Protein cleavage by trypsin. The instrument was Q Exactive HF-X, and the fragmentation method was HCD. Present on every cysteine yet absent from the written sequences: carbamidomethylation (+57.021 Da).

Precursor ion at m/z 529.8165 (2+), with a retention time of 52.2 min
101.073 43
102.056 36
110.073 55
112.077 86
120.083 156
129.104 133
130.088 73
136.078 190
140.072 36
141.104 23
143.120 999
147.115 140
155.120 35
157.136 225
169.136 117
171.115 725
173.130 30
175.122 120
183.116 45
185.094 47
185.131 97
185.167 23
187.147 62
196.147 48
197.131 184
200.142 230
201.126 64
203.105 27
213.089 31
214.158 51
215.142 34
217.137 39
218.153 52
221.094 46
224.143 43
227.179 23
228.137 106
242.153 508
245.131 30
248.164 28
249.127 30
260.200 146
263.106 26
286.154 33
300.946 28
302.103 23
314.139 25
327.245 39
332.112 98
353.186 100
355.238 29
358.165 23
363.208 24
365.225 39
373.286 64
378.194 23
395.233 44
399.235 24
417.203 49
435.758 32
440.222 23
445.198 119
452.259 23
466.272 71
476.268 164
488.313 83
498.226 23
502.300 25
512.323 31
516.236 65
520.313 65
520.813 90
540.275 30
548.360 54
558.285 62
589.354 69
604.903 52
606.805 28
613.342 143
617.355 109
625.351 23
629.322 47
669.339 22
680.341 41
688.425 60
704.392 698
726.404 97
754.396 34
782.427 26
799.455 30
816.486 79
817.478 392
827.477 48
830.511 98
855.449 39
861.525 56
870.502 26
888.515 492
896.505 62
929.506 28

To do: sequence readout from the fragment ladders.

A neutral mass of 1057.618 Da follows from the precursor at m/z 529.8165 with charge 2+.

y-ion ladder, read starting at the C-terminus, from H2O plus a proton (19.018):
y1 147.115: +128.097 = K
y2 260.200: +113.085 = L/I
y3 373.286: +113.086 = L/I
y4 488.313: +115.027 = D
y5 617.355: +129.042 = E
y6 704.392: +87.037 = S
y7 817.478: +113.086 = L/I
y8 888.515: +71.037 = A
What remains between the final y ion and the whole peptide (MH+)? 170.11 = maybe A + V, or G + L/I; order not shown

b series | from N-terminus | start H+ (1.007):
b2 171.115: +170.108 = maybe A + V, or G + L/I; order not shown
b3 242.153: +71.038 = A
b4 355.238: +113.085 = L/I

Together the steps give <gap 170.108>ALSEDLLK, with each open stretch written as its mass. L stands for leucine or isoleucine, which have the same mass.

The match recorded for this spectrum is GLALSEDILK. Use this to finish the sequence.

GL weighs 170.106, for the gap of 170.108.
Calculated mass 1057.602 Da; observed 1057.618 Da.

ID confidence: 99%
Assigned peaks: immonium E (102.056), y1-H2O (129.104), y1-NH3 (130.088), a2 (143.120), y1 (147.115), int(LA-CO) (157.136), b2 (171.115), int(LS-CO) (173.130), int(LS-H2O) (183.116), int(LA) (185.131), int(LS) (201.126), a3 (214.158), b3-H2O (224.143), int(IL) (227.179), b3 (242.153), y2 (260.200), a4 (327.245), int(SED) (332.112), b4 (355.238), int(EDI) (358.165), y3 (373.286), y8-H2O++ (435.758), int(LSED) (445.198), y4 (488.313), parent-H2O++ (520.813), y5 (617.355), y6 (704.392), y7 (817.478), y8-H2O (870.502), y8 (888.515)
Probably mixed in: ETTLFTFAK, 2+, precursor 529.29. Ions: y2 (218.153), y3 (365.225), y4 (466.272), y5 (613.342), y7 (827.477)